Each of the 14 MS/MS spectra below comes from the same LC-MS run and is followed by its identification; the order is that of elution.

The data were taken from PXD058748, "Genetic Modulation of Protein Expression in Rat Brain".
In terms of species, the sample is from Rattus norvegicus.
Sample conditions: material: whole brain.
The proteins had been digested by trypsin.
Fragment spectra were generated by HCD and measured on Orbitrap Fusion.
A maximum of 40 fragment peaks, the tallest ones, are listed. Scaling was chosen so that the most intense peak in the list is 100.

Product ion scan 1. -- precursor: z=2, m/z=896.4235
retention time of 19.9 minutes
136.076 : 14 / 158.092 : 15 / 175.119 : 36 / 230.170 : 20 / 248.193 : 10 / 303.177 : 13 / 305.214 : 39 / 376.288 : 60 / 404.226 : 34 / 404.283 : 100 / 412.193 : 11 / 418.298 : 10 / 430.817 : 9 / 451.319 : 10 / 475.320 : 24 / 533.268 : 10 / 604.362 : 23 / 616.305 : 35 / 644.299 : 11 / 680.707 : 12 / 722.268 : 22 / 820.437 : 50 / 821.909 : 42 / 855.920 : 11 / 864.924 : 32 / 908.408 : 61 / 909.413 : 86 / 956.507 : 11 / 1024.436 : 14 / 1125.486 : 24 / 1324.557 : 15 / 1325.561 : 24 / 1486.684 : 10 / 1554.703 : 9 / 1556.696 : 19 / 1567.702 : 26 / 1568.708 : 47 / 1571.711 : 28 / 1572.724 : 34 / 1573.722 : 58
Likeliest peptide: [TMTpro]-VAETDYEM[Oxidation]ETQR - high, 99%
Elemental formula: C68[13C]7H119N17[15N]2O29S; Backbone bonds with an ion: 8 of 11; Protein: Neurofibromin (Nf1, P97526); Neutral mass: 1790.832 Da
Fragment matches: 404.283 b1; 908.408 y7-CH4SO; 376.288 a1; 820.437 b5; 305.214 tag ion; 175.119 y1; 616.305 y5-CH4SO; 404.226 y3; 475.320 b2; 604.362 b3; 1324.557 y11-CH4SO; 158.092 y1-NH3; 136.076 immonium Y; 303.177 y2; 533.268 y4

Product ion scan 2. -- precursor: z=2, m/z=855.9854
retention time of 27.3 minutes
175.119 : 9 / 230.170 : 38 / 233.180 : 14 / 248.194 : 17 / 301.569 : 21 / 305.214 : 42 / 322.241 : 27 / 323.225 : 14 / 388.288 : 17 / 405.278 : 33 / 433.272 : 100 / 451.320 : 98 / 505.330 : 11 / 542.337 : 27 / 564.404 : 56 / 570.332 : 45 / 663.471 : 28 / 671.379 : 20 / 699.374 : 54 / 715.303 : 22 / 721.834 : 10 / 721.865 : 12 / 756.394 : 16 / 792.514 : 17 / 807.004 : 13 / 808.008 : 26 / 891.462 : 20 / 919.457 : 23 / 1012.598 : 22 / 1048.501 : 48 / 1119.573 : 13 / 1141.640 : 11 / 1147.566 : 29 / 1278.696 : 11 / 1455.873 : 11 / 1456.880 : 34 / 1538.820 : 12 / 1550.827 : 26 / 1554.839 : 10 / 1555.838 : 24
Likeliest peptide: [TMTpro]-QHEGYEVLK[TMTpro] - high, 99%
Elemental formula: C65[13C]14H125N15[15N]4O22; Backbone bonds with an ion: 8 of 8; Protein: Complement C1q like 3 (C1ql3, A0ABK0LS50); Neutral mass: 1709.956 Da
Fragment matches: 433.272 b1; 451.320 y1; 564.404 y2; 699.374 b3; 1048.501 b6; 570.332 b2; 305.214 tag ion; 405.278 a1; 1147.566 b7; 663.471 y3; 542.337 a2; 919.457 b5; 1012.598 y6; 671.379 a3; 891.462 a5; 792.514 y4; 756.394 b4; 1119.573 a7; 1278.696 y8; 1141.640 y7

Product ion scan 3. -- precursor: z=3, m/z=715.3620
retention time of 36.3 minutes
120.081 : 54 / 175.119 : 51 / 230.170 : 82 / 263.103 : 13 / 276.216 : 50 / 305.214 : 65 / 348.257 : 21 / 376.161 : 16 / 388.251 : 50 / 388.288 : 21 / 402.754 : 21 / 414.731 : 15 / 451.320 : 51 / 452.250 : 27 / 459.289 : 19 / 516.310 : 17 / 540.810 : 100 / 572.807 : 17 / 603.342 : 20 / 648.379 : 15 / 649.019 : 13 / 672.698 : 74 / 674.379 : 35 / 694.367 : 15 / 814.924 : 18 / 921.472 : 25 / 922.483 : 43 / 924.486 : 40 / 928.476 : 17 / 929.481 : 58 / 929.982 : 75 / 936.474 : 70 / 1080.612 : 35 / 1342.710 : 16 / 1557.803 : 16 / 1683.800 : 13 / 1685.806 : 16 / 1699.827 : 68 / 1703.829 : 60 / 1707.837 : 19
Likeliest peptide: [TMTpro]-M[Oxidation]AGSAFDFENM[Oxidation]K[TMTpro]R - fairly high, 90%
Elemental formula: C80[13C]14H148N20[15N]4O28S2; Backbone bonds with an ion: 3 of 12; Protein: Rab GDP dissociation inhibitor alpha (Gdi1, P50398); Neutral mass: 2143.064 Da
Fragment matches: 540.810 y6-CH4SO++; 936.474 b7-CH4SO; 305.214 tag ion; 120.081 immonium F; 175.119 y1; 1080.612 y6-CH4SO; 674.379 b5-CH4SO; 452.250 b1; 603.342 b4-CH4SO; 459.289 b2-CH4SO; 572.807 y6++; 516.310 b3-CH4SO; 1342.710 y8-CH4SO; 1557.803 y11-CH4SO

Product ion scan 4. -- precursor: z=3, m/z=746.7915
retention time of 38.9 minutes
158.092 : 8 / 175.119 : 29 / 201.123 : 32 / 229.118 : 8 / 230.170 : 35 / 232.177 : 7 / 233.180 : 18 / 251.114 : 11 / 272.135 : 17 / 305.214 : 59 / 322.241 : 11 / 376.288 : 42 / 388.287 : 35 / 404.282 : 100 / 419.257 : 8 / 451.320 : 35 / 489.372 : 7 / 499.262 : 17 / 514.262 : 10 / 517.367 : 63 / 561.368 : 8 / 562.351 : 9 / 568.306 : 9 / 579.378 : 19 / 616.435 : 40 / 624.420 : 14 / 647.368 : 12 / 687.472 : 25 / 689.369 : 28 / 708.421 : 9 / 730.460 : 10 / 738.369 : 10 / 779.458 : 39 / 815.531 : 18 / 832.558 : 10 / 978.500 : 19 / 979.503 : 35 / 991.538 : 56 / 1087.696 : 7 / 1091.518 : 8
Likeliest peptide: [TMTpro]-VIVAQK[TMTpro]PDAEQK[TMTpro] - high, 99%
Elemental formula: C82[13C]21H175N19[15N]6O28; Backbone bonds with an ion: 10 of 11; Neutral mass: 2237.353 Da
Fragment matches: 404.282 b1; 517.367 b2; 305.214 tag ion; 991.538 y6; 376.288 a1; 616.435 b3; 779.458 y4; 451.320 y1; 687.472 b4; 579.378 y2; 815.531 b5; 624.420 b6++; 730.460 b8++; 708.421 y3; 562.351 y2-NH3; 561.368 y2-H2O; 489.372 a2

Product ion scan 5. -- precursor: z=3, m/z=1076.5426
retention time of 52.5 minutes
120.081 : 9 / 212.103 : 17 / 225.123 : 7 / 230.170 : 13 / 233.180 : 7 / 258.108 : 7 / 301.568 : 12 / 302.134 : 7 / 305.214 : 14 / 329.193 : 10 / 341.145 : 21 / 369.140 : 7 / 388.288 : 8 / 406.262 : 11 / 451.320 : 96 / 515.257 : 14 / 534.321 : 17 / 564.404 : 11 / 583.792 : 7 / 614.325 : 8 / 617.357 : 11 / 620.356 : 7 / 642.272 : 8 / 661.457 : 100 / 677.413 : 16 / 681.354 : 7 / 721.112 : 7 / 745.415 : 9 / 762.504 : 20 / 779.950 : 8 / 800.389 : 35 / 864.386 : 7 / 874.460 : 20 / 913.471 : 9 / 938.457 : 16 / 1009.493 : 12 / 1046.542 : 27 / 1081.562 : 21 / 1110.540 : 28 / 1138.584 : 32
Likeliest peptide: [TMTpro]-TQM[Oxidation]QEAM[Oxidation]TQEVSDVFSDTTTPIK[TMTpro] - fairly high, 90%
Elemental formula: C124[13C]14H225N29[15N]4O50S2; Backbone bonds with an ion: 9 of 22; Protein: Vinculin (Vcl, P85972); Neutral mass: 3226.606 Da
Fragment matches: 661.457 y3; 451.320 y1; 762.504 y4; 874.460 b5-CH4SO; 534.321 b2; 938.457 b5; 305.214 tag ion; 1009.493 b6; 564.404 y2; 406.262 b1; 617.357 b3-CH4SO; 745.415 b4-CH4SO; 913.471 y14-NH3++; 120.081 immonium F; 681.354 b3; 302.134 VSD internal; 258.108 QE internal

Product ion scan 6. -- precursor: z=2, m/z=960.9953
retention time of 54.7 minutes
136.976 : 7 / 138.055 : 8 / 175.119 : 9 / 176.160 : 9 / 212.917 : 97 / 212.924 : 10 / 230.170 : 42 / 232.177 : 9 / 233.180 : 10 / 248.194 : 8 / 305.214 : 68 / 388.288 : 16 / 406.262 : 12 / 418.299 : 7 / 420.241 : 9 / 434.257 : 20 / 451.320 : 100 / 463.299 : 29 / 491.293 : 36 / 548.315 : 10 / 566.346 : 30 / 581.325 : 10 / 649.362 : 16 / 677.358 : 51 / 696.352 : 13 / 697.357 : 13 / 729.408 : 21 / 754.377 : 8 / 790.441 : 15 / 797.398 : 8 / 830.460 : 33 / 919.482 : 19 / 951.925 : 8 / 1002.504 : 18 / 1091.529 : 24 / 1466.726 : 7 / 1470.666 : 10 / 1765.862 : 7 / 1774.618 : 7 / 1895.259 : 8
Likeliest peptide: [TMTpro]-WGELEGDTYDK[TMTpro] - high, 99%
Elemental formula: C74[13C]14H131N15[15N]4O28; Backbone bonds with an ion: 9 of 10; Protein: 5-cytosine rRNA methyltransferase NSUN4 (Nsun4, D4A099); Neutral mass: 1919.976 Da
Fragment matches: 451.320 y1; 305.214 tag ion; 677.358 b3; 491.293 b1; 830.460 y4; 566.346 y2; 463.299 a1; 1091.529 b7; 729.408 y3; 919.482 b5; 1002.504 y6; 649.362 a3; 790.441 b4; 1470.666 b10; 548.315 b2

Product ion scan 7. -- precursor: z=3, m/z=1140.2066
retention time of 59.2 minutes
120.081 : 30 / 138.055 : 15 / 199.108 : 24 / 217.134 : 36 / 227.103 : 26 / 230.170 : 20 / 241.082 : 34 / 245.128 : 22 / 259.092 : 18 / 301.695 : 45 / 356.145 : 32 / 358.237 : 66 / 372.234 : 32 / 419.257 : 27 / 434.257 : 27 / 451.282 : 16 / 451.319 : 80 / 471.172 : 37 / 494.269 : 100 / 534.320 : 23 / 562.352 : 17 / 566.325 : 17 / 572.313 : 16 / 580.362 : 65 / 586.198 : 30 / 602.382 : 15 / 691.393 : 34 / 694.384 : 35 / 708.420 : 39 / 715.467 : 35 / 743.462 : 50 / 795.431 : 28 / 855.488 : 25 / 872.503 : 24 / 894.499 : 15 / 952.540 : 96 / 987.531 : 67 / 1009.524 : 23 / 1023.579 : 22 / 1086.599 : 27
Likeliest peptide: [TMTpro]-EM[Oxidation]LLEDVGSEEEPEEDDEAPFQEK[TMTpro] - fairly high, 90%
Elemental formula: C133[13C]14H226N28[15N]4O58S; Backbone bonds with an ion: 7 of 23; Protein: Nuclear ubiquitous casein and cyclin-dependent kinase substrate 1 (Nucks1, Q9EPJ0); Neutral mass: 3417.598 Da
Fragment matches: 952.540 y5; 451.319 y1; 987.531 b6-CH4SO; 580.362 y2; 743.462 b4-CH4SO; 708.420 y3; 471.172 PEED internal; 691.393 y3-NH3; 356.145 EEP internal; 586.198 PEEDD internal; 120.081 immonium F; 434.257 b1; 1086.599 b7-CH4SO; 855.488 y4; 872.503 b5-CH4SO; 1023.579 y6; 562.352 y2-H2O

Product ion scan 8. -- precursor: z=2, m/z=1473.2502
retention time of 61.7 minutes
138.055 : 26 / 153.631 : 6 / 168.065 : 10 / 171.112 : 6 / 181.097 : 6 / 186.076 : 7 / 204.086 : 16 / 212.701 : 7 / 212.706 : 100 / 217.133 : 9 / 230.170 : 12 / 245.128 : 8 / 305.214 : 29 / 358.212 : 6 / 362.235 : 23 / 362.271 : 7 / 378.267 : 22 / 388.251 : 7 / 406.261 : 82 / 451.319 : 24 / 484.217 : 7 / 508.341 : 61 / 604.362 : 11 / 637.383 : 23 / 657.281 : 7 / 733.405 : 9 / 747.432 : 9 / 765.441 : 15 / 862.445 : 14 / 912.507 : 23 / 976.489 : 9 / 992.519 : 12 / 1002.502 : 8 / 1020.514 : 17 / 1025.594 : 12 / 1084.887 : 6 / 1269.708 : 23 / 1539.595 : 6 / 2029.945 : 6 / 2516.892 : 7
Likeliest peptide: [TMTpro]-TPTEEGTPTSEQNPFLFQEGK[TMTpro] - high, 99%
Elemental formula: C118[13C]14H203N27[15N]4O44; Backbone bonds with an ion: 12 of 20; Neutral mass: 2944.486 Da
Fragment matches: 406.261 b1; 508.341 y2; 305.214 tag ion; 451.319 y1; 637.383 y3; 912.507 y5; 1269.708 y8; 378.267 a1; 1020.514 b7; 765.441 y4; 862.445 b5; 992.519 a7; 1025.594 y6; 604.362 b3; 733.405 b4; 747.432 y4-H2O; 217.133 PF-CO internal; 245.128 PF internal; 1002.502 b7-H2O; 657.281 PTSEQN internal; 358.212 PFL internal

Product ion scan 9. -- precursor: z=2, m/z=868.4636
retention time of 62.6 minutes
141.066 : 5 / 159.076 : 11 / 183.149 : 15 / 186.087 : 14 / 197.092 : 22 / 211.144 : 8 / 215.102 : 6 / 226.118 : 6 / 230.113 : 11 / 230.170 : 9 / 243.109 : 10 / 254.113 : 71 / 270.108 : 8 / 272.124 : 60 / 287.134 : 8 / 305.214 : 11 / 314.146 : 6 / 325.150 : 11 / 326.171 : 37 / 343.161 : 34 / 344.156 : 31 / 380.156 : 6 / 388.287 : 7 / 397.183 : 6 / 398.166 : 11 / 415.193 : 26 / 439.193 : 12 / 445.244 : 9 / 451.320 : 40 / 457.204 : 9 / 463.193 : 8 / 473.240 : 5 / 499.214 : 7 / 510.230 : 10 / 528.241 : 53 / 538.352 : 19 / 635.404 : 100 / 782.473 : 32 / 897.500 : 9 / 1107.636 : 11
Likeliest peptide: [Acetyl]-ATGANATPLDFPSK[TMTpro] - high, 99%
Elemental formula: C71[13C]7H123N17[15N]2O25; Backbone bonds with an ion: 11 of 13; Protein: Splicing factor 1 (Sf1, A0A8I6G7I2); Neutral mass: 1734.913 Da
Fragment matches: 635.404 y3; 254.113 b3-H2O; 272.124 b3; 528.241 b6; 451.320 y1; 326.171 PLD internal; 343.161 b4; 782.473 y4; 344.156 TGAN internal; 197.092 b2-H2O; 538.352 y2; 183.149 PL-CO internal; 186.087 AN internal; 439.193 b5-H2O; 159.076 TG internal; 1107.636 y7; 325.150 b4-H2O; 305.214 tag ion; 230.113 TGA internal; 510.230 b6-H2O; 243.109 GAN internal; 457.204 b5; 897.500 y5; 211.144 PL internal; 287.134 NAT internal; 215.102 b2; 314.146 GANA internal; 473.240 PLDF internal; 141.066 TG-H2O internal

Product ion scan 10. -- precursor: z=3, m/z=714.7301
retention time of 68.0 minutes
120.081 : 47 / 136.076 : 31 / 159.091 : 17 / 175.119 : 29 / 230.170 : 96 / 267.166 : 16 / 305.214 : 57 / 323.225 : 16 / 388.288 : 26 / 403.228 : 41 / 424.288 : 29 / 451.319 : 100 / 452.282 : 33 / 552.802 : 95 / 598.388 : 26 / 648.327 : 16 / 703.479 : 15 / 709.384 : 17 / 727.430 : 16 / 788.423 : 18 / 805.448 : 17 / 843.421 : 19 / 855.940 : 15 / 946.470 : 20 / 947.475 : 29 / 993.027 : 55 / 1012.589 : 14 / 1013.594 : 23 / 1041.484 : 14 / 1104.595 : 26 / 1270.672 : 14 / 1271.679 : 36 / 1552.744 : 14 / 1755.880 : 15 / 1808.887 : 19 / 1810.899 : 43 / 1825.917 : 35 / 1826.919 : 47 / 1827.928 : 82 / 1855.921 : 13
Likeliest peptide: [TMTpro]-FFDEESYSLLRK[TMTpro] - fairly high, 90%
Elemental formula: C87[13C]14H154N18[15N]4O28; Backbone bonds with an ion: 3 of 11; Protein: Translocon-associated protein subunit delta (Ssr4, Q07984); Neutral mass: 2141.168 Da
Fragment matches: 451.319 y1; 305.214 tag ion; 120.081 immonium F; 452.282 b1; 136.076 immonium Y; 424.288 a1; 843.421 b4; 703.479 y3-NH3; 1041.484 b6-H2O

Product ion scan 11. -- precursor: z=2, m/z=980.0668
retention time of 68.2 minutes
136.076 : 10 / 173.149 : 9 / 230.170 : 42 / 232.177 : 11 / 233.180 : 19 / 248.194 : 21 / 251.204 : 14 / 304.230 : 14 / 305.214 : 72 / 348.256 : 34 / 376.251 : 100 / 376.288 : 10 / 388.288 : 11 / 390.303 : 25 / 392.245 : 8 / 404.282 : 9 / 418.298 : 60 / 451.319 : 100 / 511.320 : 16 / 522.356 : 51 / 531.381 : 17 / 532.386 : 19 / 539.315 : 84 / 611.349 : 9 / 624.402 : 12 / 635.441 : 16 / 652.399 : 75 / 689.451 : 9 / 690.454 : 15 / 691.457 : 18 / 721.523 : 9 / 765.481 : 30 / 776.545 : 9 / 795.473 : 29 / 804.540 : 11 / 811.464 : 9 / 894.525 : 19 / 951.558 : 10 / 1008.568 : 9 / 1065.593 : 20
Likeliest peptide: [TMTpro]-AYLLENGVC[Carbamidomethyl]IAK[TMTpro] - high, 99%
Elemental formula: C76[13C]14H149N17[15N]4O24S; Backbone bonds with an ion: 11 of 11; Protein: Regulating synaptic membrane exocytosis protein 4 (Rims4, Q8CIX1); Neutral mass: 1958.119 Da
Fragment matches: 376.251 b1; 451.319 y1; 539.315 b2; 652.399 b3; 305.214 tag ion; 522.356 y2; 348.256 a1; 765.481 b4; 795.473 y4; 1065.593 b7; 894.525 b5; 635.441 y3; 511.320 a2; 624.402 a3; 136.076 immonium Y; 951.558 y6; 1008.568 b6

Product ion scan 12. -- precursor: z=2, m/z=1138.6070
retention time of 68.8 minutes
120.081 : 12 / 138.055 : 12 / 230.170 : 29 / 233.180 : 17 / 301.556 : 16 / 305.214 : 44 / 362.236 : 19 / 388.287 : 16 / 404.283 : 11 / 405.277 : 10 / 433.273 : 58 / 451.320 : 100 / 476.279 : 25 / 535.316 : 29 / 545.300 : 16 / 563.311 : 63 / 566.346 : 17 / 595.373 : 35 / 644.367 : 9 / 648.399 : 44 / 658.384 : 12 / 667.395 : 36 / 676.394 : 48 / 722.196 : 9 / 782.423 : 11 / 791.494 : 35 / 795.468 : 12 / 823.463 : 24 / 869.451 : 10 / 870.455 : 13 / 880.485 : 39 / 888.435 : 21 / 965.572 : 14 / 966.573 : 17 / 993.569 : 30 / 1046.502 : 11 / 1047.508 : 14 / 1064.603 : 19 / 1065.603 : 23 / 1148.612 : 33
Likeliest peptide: [TMTpro]-GNSIFGLAPM[Oxidation]VSDTDK[TMTpro] - high, 99%
Elemental formula: C87[13C]14H164N20[15N]4O32S; Backbone bonds with an ion: 13 of 15; Protein: Alkaline phosphatase, tissue-nonspecific isozyme (Alpl, P08289); Neutral mass: 2275.199 Da
Fragment matches: 451.320 y1; 563.311 b3; 676.394 b4; 305.214 tag ion; 648.399 a4; 880.485 b6; 667.395 y3; 1148.612 y8-CH4SO; 993.569 b7; 535.316 a3; 476.279 b2; 823.463 b5; 1065.603 b8 iso1; 362.236 b1; 1064.603 b8; 566.346 y2; 966.573 a7 iso1; 545.300 b3-H2O; 965.572 a7; 120.081 immonium F; 658.384 b4-H2O; 795.468 a5; 782.423 y4; 869.451 y5

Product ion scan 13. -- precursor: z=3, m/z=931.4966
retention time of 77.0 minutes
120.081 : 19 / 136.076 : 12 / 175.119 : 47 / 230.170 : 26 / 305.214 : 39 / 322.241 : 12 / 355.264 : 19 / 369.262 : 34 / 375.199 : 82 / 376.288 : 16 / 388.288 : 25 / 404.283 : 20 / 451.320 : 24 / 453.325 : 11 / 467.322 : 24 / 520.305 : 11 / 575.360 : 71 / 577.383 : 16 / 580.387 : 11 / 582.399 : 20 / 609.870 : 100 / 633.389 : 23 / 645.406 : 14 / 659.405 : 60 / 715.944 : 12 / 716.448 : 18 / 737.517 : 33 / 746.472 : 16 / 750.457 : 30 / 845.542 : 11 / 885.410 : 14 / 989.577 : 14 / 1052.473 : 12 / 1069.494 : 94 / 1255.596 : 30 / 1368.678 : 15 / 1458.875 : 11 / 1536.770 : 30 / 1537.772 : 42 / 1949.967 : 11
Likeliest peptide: [TMTpro]-TNLIVNYLPQNM[Oxidation]TQDEFK[TMTpro] - fairly high, 90%
Elemental formula: C112[13C]14H200N26[15N]4O38S; Backbone bonds with an ion: 5 of 17; Protein: ELAV-like protein (Elavl3, A0A8I6ATM0); Neutral mass: 2791.468 Da
Fragment matches: 305.214 tag ion; 451.320 y1; 633.389 b3; 120.081 immonium F; 746.472 b4; 136.076 immonium Y; 845.542 b5; 520.305 b2

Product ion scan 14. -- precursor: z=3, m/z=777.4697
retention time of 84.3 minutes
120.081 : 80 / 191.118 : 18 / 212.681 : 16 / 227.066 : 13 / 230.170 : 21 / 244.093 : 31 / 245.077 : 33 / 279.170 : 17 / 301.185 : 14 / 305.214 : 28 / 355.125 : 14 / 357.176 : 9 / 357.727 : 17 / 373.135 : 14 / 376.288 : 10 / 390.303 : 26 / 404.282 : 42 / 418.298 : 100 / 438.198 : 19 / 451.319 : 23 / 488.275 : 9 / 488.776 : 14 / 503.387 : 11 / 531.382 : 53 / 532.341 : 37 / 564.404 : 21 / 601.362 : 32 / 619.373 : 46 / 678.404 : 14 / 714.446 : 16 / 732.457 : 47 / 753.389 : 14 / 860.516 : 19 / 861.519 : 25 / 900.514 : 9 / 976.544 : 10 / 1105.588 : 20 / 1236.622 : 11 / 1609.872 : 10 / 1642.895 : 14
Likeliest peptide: [TMTpro]-LIPPQDILRDVSDLK[TMTpro] - fairly high, 90%
Elemental formula: C93[13C]14H182N22[15N]4O30; Backbone bonds with an ion: 4 of 14; Protein: Exocyst complex component 4 (Exoc4, Q62824); Neutral mass: 2329.387 Da
Fragment matches: 418.298 b1; 531.382 b2; 305.214 tag ion; 390.303 a1; 451.319 y1; 564.404 y2; 438.198 PPQD internal; 503.387 a2; 357.176 QDI internal; 900.514 y13++